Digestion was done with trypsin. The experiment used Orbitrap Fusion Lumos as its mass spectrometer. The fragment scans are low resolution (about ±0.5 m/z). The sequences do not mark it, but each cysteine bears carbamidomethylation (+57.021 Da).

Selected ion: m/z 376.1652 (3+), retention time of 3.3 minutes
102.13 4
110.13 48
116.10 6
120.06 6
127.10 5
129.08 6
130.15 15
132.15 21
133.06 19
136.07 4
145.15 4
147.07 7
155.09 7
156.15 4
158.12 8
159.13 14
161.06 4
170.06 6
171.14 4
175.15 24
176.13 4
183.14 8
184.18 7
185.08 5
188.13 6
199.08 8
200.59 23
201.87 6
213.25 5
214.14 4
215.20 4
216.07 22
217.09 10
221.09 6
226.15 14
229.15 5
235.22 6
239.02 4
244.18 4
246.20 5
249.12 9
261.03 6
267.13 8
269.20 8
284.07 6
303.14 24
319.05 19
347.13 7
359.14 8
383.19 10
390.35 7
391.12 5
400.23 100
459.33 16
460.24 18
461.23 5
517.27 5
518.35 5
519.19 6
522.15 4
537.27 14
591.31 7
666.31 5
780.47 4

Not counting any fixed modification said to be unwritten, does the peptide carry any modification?
No, none.

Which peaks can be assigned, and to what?
imm H (110.13), y1-NH3 (158.12), imm W (159.13), y1 (175.15), y4++ (200.59), y2-NH3 (229.15), y2 (246.20), y5++ (269.20), y3 (303.14), a2 (319.05), b2 (347.13), y4-NH3 (383.19), y4 (400.23), y5 (537.27), y6 (666.31), y7 (780.47)

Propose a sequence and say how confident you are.
CWNEHPGAR (confident, 99%)